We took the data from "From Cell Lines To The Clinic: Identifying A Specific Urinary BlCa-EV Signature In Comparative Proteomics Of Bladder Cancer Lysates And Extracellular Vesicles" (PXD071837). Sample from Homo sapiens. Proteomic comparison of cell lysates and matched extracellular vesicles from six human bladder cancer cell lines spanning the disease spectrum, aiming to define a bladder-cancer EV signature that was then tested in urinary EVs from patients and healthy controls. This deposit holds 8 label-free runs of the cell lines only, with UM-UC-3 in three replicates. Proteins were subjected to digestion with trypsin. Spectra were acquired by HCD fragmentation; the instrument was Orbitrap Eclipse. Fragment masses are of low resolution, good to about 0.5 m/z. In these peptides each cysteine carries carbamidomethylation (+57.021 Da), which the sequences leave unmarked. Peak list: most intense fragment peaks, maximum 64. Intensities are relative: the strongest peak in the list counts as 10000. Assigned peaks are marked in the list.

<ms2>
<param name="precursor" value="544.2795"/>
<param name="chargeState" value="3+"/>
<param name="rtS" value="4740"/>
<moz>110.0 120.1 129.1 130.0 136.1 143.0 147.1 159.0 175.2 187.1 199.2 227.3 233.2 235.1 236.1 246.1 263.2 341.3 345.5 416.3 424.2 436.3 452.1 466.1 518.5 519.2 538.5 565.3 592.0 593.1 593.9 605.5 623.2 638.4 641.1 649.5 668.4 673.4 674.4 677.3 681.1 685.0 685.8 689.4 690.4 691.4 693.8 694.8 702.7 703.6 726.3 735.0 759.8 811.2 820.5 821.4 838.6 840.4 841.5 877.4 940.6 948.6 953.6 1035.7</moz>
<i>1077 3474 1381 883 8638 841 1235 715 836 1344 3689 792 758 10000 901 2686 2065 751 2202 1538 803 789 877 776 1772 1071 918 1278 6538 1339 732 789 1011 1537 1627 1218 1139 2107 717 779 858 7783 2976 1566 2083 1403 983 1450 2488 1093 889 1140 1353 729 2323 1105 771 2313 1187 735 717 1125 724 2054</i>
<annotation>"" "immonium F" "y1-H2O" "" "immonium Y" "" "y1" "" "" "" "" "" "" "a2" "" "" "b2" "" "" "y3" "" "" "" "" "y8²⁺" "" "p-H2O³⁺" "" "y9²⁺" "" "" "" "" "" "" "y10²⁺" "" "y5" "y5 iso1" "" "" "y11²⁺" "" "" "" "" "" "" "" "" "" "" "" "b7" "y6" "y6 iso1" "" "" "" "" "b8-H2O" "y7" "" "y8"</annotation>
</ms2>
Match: YVADFSQFEQIRK
Confidence: confident
Chemical formula: C75H111N19O22 | Mass error: +1.0 ppm | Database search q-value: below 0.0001 | Source protein: ATP-sensitive inward rectifier potassium channel 15 (KCNJ15, Q99712) | Order not shown by the fragments: Y1-V2, E9-Q10, I11-R12